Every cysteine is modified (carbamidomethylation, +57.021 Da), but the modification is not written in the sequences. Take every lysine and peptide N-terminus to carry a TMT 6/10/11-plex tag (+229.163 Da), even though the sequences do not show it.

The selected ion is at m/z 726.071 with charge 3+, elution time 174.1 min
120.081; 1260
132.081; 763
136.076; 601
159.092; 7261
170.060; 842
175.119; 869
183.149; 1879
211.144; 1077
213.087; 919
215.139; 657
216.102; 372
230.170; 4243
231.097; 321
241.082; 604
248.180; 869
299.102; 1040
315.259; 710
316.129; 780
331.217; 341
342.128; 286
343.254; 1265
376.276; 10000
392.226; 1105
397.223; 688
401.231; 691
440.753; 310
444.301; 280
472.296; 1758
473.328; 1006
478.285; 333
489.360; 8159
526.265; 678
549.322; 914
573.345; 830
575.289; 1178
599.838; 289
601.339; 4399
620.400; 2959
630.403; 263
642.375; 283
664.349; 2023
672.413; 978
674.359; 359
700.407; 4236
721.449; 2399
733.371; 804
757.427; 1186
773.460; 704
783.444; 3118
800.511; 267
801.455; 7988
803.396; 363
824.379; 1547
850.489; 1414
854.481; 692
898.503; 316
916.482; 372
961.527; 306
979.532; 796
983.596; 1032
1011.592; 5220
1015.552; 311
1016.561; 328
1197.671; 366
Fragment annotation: 376.28 -> y1+, 489.36 -> y2+, 620.40 -> y3+, 721.45 -> y4+, 850.49 -> y5+, 979.53 -> y6+, 343.25 -> b1+, 472.30 -> b2+, 601.34 -> b3+, 700.41 -> b4+, 801.46 -> b5+, 898.50 -> b6+, 1011.59 -> b7+, 1197.67 -> b8+, 961.53 -> y6-H2O+, 783.44 -> b5-H2O+, 315.26 -> a1+, 444.30 -> a2+, 573.35 -> a3+, 672.41 -> a4+, 773.46 -> a5+, 983.60 -> a7+, 183.15 -> int(PL-CO), 211.14 -> int(PL), 213.09 -> int(ET-H2O), 231.10 -> int(ET), 316.13 -> int(WE), 397.22 -> int(PLW), 526.27 -> int(PLWE), 159.09 -> imm W, 230.17 -> whole tag
Peptide matches: {"IEEVTPLWEETMLK": "very strong, 99%"}
Modifications: only the fixed ones
Formula: C94[13C]8H164N18[15N]2O29S
Calculated mass: 2175.1903 Da
Matched intensity: 77%
Bonds covered: 13 of 13
Protein: WD repeat- and FYVE domain-containing protein 4 (WDFY4, Q6ZS81)
Residues: 2156-2169
Residues the ladder does not order: none

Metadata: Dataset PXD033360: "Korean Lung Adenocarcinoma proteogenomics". Organism: Homo sapiens. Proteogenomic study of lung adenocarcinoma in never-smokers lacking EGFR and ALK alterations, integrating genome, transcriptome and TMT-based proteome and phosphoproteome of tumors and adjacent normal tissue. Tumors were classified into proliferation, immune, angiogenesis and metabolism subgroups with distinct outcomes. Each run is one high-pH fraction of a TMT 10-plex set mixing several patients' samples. The sample: material: lung tissue; clinical group: never-smoker lung adenocarcinoma without EGFR or ALK alteration; extract: tryptic peptides, high-pH reversed-phase fraction, global proteome; fraction: 15. Enzyme: trypsin. How were the spectra acquired? On Q Exactive, using HCD.